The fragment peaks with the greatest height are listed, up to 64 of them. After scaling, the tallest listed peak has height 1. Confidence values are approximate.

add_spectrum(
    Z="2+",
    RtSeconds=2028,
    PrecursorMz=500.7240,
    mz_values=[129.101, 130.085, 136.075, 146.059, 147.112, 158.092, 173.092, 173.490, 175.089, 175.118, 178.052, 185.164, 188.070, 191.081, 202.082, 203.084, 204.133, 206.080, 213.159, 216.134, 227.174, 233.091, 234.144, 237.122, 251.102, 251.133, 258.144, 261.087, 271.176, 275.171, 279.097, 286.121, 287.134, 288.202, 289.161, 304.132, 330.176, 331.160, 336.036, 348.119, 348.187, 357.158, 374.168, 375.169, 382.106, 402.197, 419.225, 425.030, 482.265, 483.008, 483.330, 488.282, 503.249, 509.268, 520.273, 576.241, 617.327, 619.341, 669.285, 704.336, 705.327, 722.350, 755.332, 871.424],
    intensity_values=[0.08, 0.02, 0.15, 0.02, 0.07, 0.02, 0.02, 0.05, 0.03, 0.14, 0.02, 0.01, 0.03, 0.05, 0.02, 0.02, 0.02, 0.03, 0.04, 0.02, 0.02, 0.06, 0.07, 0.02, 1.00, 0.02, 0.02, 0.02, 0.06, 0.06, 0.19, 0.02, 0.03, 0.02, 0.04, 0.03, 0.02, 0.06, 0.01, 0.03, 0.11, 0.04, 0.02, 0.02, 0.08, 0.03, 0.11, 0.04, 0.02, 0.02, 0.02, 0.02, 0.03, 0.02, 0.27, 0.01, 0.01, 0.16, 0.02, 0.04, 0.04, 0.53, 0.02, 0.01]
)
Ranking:
  YSMETNGAK 85%
  something else 15%
Mods: none; Molecular formula: C41H65N11O16S; Monoisotopic mass: 999.4331 Da; Precursor mass error: +0.3 ppm; Share of listed intensity explained: 34%; Bond coverage: 3 of 8; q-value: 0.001; From protein: Histone-lysine N-methyltransferase KMT5C (Kmt5c, Q6Q783); Taxon: Mus musculus
Assignments: b2+ at 251.10, immonium Y at 136.08, y1-H2O+ at 129.10, y1+ at 147.11, b2-H2O+ at 233.09, y3+ at 275.17, y1-NH3+ at 130.09, y3-NH3+ at 258.14, y5-NH3++ at 237.12

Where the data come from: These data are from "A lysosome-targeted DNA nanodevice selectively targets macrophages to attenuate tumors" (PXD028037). Species sampled: Mus musculus. Enzyme used for proteolysis: trypsin. Mass spectrometer: Orbitrap Fusion Lumos. Fragmentation method: HCD.